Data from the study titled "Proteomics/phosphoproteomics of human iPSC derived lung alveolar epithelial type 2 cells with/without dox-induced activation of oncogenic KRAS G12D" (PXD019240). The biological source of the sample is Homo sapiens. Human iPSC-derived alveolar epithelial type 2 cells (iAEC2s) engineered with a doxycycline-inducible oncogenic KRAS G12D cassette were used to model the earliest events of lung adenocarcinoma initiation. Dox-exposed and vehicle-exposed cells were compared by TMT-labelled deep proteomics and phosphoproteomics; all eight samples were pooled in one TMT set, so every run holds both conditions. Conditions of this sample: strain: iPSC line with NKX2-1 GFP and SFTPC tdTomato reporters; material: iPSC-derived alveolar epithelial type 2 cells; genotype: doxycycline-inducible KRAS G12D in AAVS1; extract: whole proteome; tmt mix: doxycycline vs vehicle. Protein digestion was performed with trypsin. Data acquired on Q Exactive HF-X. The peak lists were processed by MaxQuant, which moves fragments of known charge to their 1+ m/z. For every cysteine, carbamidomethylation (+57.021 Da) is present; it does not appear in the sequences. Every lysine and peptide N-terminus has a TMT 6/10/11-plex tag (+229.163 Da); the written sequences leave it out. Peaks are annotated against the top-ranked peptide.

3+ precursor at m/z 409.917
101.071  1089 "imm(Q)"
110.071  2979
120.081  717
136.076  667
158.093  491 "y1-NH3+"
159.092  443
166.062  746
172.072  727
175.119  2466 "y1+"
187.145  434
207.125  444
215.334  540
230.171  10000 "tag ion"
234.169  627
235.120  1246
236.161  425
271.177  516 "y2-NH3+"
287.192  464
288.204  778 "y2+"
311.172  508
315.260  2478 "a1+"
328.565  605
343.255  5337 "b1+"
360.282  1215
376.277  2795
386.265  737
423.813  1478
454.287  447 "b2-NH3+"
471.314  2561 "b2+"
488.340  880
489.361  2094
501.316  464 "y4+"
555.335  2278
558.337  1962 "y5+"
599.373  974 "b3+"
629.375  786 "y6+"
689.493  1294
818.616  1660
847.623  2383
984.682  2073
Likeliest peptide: LQQAGNVLR [0.99]
Mods: only the fixed ones; Explained intensity: 50%; Backbone bonds with an ion: 7 of 8; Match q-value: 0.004; Precursor neutral mass: 1226.729 Da; Order taken from the database: N6-V7